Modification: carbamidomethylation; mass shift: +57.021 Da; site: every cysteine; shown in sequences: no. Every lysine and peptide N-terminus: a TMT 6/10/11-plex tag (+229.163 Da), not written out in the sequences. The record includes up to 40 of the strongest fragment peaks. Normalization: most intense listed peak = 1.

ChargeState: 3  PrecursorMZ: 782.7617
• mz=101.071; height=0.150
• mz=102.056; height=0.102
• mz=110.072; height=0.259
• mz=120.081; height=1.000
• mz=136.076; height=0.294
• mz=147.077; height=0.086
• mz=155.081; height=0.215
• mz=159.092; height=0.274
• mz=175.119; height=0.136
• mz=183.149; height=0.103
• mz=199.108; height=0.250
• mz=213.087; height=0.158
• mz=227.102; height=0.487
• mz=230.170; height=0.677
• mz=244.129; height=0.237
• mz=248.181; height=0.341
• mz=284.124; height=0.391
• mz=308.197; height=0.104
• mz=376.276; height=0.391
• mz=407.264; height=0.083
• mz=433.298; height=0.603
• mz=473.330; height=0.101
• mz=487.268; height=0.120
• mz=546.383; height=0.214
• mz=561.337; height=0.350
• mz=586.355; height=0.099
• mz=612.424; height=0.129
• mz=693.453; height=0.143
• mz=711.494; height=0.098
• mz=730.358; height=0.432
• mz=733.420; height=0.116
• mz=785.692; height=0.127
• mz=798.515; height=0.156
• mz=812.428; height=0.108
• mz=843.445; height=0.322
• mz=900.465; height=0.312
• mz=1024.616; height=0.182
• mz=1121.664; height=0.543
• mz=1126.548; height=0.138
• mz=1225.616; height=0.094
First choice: AADQDLGPEVPPEGVLGALLR (0.90)
Modifications: only the fixed ones
Calculated mass: 2345.2794 Da
Explained intensity: 41%
Peak labels:
• mz=101.071; height=0.150; id=immonium Q
• mz=102.056; height=0.102; id=immonium E
• mz=110.072; height=0.259; id=unassigned
• mz=120.081; height=1.000; id=unassigned
• mz=136.076; height=0.294; id=unassigned
• mz=147.077; height=0.086; id=unassigned
• mz=155.081; height=0.215; id=unassigned
• mz=159.092; height=0.274; id=unassigned
• mz=175.119; height=0.136; id=y1
• mz=183.149; height=0.103; id=unassigned
• mz=199.108; height=0.250; id=unassigned
• mz=213.087; height=0.158; id=unassigned
• mz=227.102; height=0.487; id=unassigned
• mz=230.170; height=0.677; id=tag ion
• mz=244.129; height=0.237; id=unassigned
• mz=248.181; height=0.341; id=unassigned
• mz=284.124; height=0.391; id=internal-GPE
• mz=308.197; height=0.104; id=unassigned
• mz=376.276; height=0.391; id=unassigned
• mz=407.264; height=0.083; id=unassigned
• mz=433.298; height=0.603; id=unassigned
• mz=473.330; height=0.101; id=unassigned
• mz=487.268; height=0.120; id=b3
• mz=546.383; height=0.214; id=unassigned
• mz=561.337; height=0.350; id=y11++
• mz=586.355; height=0.099; id=unassigned
• mz=612.424; height=0.129; id=unassigned
• mz=693.453; height=0.143; id=unassigned
• mz=711.494; height=0.098; id=unassigned
• mz=730.358; height=0.432; id=b5
• mz=733.420; height=0.116; id=unassigned
• mz=785.692; height=0.127; id=unassigned
• mz=798.515; height=0.156; id=y8
• mz=812.428; height=0.108; id=unassigned
• mz=843.445; height=0.322; id=b6
• mz=900.465; height=0.312; id=b7
• mz=1024.616; height=0.182; id=y10
• mz=1121.664; height=0.543; id=y11
• mz=1126.548; height=0.138; id=b9
• mz=1225.616; height=0.094; id=b10

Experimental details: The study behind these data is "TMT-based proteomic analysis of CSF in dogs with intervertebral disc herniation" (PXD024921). The biological source of the sample is Canis lupus familiaris. The study profiles cerebrospinal fluid proteins in dogs with intervertebral disc herniation and in healthy control dogs, to find disease-related proteins and pathways. Nine affected and six healthy dogs were labelled with TMT 10-plex across two multiplexed experiments, each including a pooled internal standard. Metabolomics was done separately. Recorded for this sample: material: cerebrospinal fluid; multiplexed groups: intervertebral disc herniation and healthy control, with pooled internal standard. Digestion of the proteins employed trypsin. Spectra from Q Exactive Plus.